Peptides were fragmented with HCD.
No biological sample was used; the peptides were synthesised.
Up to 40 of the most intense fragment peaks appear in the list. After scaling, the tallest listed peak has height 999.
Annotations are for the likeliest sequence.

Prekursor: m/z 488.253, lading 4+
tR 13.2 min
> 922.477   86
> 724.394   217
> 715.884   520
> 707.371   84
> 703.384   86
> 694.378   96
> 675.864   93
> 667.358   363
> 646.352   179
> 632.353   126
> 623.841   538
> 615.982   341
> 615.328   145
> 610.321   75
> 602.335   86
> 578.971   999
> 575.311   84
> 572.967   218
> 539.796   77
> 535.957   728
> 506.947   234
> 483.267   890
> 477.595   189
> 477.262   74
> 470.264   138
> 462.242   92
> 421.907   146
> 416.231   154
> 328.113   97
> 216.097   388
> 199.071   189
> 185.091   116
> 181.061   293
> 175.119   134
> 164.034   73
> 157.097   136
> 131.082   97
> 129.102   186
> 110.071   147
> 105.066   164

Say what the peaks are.
175.119 y_1 +R, 615.328 y_6, 470.264 y_9²⁺ +PAR, 632.353 y_12²⁺ +PAR, 421.907 y_12³⁺, 675.864 y_13²⁺ +S, 724.394 y_14²⁺ +P, 483.267 y_14³⁺, 506.947 y_15³⁺ +A, 535.957 y_16³⁺ +S, 578.971 y_17³⁺ +E, 216.097 b_2 +SQ, 922.477 y_9-NH3, 539.796 y_10-NH3²⁺, 575.311 y_11-NH3²⁺, 623.841 y_12-NH3²⁺, 667.358 y_13-NH3²⁺, 715.884 y_14-NH3²⁺, 199.071 b_2-NH3, 328.113 b_3-NH3, 157.097 int. PS-CO, 185.091 int. PS

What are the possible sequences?
SQESAPSPARPARTQGPGR
Probability correct: 99%

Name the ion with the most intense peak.
What appears at m/z 578.971 is y_17³⁺, namely the last 17 residues (ESAPSPARPARTQGPGR), charge 3+.

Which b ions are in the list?
b2.